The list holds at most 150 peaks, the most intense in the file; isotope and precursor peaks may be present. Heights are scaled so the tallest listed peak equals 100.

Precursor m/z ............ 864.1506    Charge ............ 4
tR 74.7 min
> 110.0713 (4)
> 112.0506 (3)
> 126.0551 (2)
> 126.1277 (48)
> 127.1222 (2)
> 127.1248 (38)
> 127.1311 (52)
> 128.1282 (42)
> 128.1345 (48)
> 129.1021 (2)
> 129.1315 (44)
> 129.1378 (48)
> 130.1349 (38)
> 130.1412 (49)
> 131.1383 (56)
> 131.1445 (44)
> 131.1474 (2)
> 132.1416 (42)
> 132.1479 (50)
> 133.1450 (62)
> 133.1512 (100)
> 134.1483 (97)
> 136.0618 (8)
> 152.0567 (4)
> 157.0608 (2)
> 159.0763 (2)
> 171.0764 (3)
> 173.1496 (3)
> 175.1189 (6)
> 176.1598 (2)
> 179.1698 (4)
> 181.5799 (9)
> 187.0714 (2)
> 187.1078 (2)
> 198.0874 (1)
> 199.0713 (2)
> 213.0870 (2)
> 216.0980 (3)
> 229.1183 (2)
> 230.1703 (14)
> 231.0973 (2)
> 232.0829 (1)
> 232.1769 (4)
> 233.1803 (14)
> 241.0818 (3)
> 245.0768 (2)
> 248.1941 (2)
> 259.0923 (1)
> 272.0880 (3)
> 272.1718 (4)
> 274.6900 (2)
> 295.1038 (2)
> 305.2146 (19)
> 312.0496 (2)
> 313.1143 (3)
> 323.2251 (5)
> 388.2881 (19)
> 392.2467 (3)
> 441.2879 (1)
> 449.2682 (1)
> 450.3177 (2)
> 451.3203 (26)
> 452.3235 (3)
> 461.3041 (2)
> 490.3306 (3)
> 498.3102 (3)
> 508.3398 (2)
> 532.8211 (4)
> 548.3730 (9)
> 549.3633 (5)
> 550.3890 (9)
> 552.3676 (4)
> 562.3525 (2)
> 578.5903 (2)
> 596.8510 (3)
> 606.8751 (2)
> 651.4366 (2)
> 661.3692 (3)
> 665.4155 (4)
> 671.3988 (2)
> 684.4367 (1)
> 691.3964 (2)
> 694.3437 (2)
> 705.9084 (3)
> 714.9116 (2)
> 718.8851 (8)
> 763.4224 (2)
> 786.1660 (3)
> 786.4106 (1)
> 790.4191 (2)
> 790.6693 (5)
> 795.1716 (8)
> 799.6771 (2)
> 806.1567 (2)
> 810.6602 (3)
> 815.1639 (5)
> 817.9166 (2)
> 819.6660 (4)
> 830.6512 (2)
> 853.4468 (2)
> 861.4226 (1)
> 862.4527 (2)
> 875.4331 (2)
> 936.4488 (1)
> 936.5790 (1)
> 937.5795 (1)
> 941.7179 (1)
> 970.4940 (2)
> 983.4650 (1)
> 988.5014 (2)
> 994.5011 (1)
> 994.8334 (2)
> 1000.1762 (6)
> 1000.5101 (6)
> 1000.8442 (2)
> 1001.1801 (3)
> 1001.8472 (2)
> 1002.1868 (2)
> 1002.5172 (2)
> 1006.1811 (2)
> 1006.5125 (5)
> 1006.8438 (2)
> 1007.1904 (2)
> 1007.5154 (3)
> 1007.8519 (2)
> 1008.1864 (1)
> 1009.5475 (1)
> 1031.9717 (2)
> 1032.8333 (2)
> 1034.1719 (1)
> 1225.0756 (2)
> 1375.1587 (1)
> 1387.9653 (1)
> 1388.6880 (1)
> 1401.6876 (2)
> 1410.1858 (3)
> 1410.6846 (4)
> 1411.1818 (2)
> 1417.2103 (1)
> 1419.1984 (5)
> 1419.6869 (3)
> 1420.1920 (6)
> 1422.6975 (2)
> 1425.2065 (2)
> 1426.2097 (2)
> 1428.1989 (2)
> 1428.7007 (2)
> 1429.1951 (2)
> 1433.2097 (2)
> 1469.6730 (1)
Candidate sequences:
  [TMTpro]-SGK[TMTpro]NS[Phospho]QEDS[Phospho]EDS[Phospho]EDK[TMTpro]DVK[TMTpro] (98%)
Modified residues: a TMTpro tag on the N-terminus, a TMTpro tag on K3, phosphorylation on S5, phosphorylation on S9, phosphorylation on S12, a TMTpro tag on K15 and a TMTpro tag on K18 | Chemical formula: C109[13C]28H228N27[15N]8O60P3 | Theoretical neutral mass: 3452.5781 Da | Matched intensity: 74% | Backbone bonds with an ion: 10 of 17 | Source protein: Nuclear ubiquitous casein and cyclin-dependent kinase substrate 1 (NUCKS1, Q9H1E3) | Location: 50-67 | Protein's organism: Homo sapiens
Ions assigned: 126.1277 is tag reporter | 127.1222 is tag reporter | 127.1248 is tag reporter | 127.1311 is tag reporter | 128.1282 is tag reporter | 128.1345 is tag reporter | 129.1315 is tag reporter | 129.1378 is tag reporter | 130.1349 is tag reporter | 130.1412 is tag reporter | 131.1383 is tag reporter | 131.1445 is tag reporter | 131.1474 is tag reporter | 132.1416 is tag reporter | 132.1479 is tag reporter | 133.1450 is tag reporter | 133.1512 is tag reporter | 134.1483 is tag reporter | 305.2146 is tag ion | 392.2467 is b1 | 441.2879 is b3^2+ | 449.2682 is b2 | 451.3203 is y1 | 452.3235 is y1 iso1 | 498.3102 is b4^2+ | 532.8211 is b5-H3PO4^2+ | 549.3633 is y4^2+ | 550.3890 is y2 | 596.8510 is b6-H3PO4^2+ | 606.8751 is y5^2+ | 661.3692 is b7-H3PO4^2+ | 665.4155 is y3 | 671.3988 is y6^2+ | 705.9084 is y7-H3PO4^2+ | 718.8851 is b8-H3PO4^2+ | 763.4224 is y8-H3PO4^2+

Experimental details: Sample organism: Homo sapiens. Recorded for this sample: material: cortical organoids. Proteins were digested with trypsin. Acquired on Orbitrap Fusion Lumos with HCD.